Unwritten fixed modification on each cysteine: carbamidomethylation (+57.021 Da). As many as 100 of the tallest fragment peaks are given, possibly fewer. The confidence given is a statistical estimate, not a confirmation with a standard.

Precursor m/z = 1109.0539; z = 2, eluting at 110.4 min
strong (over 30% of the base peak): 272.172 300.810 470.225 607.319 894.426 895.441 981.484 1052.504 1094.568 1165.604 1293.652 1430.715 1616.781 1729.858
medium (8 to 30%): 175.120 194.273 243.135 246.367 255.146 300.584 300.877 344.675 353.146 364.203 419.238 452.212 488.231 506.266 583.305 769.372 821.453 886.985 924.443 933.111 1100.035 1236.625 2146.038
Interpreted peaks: y1 +R at 175.120, y2 +P at 272.172, y3 +F at 419.238, y4 +S at 506.266, y5 +T at 607.319, y7 +TI at 821.453, y8 +C at 981.484, y9 +L at 1094.568, y10 +A at 1165.604, y10++ at 583.305, y11 +Q at 1293.652, y12 +H at 1430.715, y14 +GE at 1616.781, y15 +L at 1729.858, b5 at 488.231, b9 at 924.443, b10 +Q at 1052.504, b12 +AL at 1236.625, y2-NH3 at 255.146, b5-H2O at 470.225, b8-H2O at 769.372, parent-H2O++ at 1100.035
Proposed peptide: EATSVLGEHQALCTITSFPR (prob. 99%)
Calculated mass: 2216.0896 Da
Share of listed intensity explained: 67%
Backbone bonds with an ion: 13 of 19
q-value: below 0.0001
From protein: Glutamate--cysteine ligase catalytic subunit (Gclc, P19468)
Taxon: Rattus norvegicus

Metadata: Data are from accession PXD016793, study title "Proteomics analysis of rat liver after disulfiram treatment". The sample under study is from Rattus norvegicus. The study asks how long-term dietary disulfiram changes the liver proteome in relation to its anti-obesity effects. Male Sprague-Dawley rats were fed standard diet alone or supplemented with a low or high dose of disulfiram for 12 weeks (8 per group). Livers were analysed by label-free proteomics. Conditions of this sample: strain: Sprague-Dawley; material: liver; treatment: none (standard diet alone); dose: 0 mg/kg body weight; medium: standard diet; time: 12 weeks. Proteins were digested with trypsin. Data were collected with HCD fragmentation on Q Exactive.